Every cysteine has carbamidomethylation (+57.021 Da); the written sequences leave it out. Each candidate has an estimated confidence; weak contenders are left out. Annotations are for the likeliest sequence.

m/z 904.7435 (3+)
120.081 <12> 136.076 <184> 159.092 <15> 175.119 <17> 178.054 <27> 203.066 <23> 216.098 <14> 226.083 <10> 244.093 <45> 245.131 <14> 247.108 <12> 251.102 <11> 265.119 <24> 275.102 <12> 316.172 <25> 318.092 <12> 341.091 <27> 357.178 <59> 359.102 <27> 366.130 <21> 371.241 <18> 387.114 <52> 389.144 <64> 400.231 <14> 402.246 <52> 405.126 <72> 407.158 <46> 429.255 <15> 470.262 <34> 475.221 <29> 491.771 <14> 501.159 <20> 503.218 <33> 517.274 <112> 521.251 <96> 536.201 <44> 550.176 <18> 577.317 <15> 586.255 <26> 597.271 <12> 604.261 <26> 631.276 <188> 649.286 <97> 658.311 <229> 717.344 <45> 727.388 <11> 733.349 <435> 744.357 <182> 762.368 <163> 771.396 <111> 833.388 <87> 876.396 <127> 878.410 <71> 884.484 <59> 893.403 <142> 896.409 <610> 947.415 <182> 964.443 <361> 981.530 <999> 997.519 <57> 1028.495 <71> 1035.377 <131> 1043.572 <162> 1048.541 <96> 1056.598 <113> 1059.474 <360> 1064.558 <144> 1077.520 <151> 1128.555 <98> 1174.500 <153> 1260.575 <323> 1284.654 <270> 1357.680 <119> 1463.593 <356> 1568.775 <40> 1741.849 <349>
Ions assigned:
175.119	y(1) +R
402.246	y(3) +IN
517.274	y(4) +D
733.349	y(6) +TD
896.409	y(7) +Y
1059.474	y(8) +Y
1174.500	y(9) +D
631.276	y(10)^2 +S
1463.593	y(12) +SD
717.344	b(12)-H2O^2
318.092	DSD internal
357.178	NEL internal
366.130	SDY internal
389.144	EYN-H2O internal
405.126	SDSD internal
407.158	EYN internal
470.262	NELL internal
536.201	EYNE internal
136.076	imm Y
Shortlist:
#1 REYNELLM[Oxidation]AISDSDYYTDDINR, probability 0.90
Molecular formula: C115H174N30O44S
Calculated monoisotopic mass: 2711.2021 Da
Mass error: +2.4 ppm
Matched intensity: 34%
Bond coverage: 9 of 21
Termini: one end was not made by the enzyme
Order not fixed by the main ion series: R1-I10, S11-D12, T17-D18, I20-N21

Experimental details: Sampled organism(s): Homo sapiens. Conditions of this sample: strain: FreeStyle 293-F; material: purified recombinant protein complex (EXT1-EXT2); genotype: co-expression of N-terminally truncated EXT1 and EXT2 (His-tagged, secreted); extract: in-gel trypsin digest. Digestion was done with trypsin. The instrument used was Q Exactive.